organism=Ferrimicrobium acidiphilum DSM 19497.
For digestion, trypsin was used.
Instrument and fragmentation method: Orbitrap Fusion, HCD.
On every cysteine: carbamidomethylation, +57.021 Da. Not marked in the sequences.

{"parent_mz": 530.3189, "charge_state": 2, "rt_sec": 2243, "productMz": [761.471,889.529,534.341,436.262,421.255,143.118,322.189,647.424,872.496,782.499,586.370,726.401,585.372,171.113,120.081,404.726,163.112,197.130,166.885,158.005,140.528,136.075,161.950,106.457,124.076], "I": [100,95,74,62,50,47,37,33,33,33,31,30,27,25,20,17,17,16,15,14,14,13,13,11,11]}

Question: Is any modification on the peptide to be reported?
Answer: Modifications to report: none.

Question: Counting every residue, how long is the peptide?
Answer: Number of residues: 9.

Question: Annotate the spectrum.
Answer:
322.189 → y2 +FR
421.255 → y3 +V
534.341 → y4 +L
647.424 → y5 +L
761.471 → y6 +N
889.529 → y7 +Q
171.113 → b2 +AV
872.496 → y7-NH3
143.118 → a2
120.081 → imm F

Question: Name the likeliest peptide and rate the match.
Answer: AVQNLLVFR (near certain)

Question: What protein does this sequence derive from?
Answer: Glucose-6-phosphate 1-dehydrogenase (zwf1, A0A0D8FXE6), residues 172 to 180.

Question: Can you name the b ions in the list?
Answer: b2.

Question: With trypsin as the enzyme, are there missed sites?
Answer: No, none.